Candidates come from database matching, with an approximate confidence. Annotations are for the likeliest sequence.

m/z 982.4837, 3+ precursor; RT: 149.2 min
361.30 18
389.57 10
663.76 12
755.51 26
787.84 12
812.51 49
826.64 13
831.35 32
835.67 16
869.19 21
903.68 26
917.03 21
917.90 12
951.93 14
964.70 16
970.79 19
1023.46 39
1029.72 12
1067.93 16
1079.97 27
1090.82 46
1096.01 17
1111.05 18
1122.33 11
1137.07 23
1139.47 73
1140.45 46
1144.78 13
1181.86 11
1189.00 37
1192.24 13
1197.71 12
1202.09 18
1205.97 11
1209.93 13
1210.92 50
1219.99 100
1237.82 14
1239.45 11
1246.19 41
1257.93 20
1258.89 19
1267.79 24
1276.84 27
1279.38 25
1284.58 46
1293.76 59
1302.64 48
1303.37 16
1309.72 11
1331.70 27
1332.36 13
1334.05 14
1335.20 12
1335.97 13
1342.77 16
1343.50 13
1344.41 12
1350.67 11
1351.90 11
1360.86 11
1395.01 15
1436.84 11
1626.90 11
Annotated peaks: 361.30 b(3), 755.51 y(7), 812.51 y(8), 826.64 b(16)-H2O^2, 835.67 b(16)^2, 903.68 y(17)^2, 1067.93 b(19)^2, 1090.82 y(10), 1096.01 b(20)^2, 1144.78 b(21)^2, 1192.24 b(22)-H2O^2, 1197.71 b(11), 1219.99 y(23)^2, 1276.84 y(11), 1279.38 b(24)^2, 1342.77 y(25)^2
Best candidate: [+57.0215]-GFVFPGSDIYGGLSNTWDYGPLGVELK
P(correct): 35%
Also possible: anything else (prob. 65%)
Observed mass: 2944.429 Da

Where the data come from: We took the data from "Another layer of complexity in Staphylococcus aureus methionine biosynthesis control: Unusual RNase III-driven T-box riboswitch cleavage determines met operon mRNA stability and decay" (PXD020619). The sample originates from Staphylococcus aureus subsp. aureus str. Newman. Experimental condition: strain: Newman; material: cells; medium: chemically defined medium without methionine; treatment: methionine addition after methionine deprivation; dose: 10 mM methionine; time: 60 min after methionine addition; method: Orbitrap Elite, label-free. Enzyme used for proteolysis: trypsin. Fragmentation technique: CID. The fragment scans are low resolution (about ±0.5 m/z).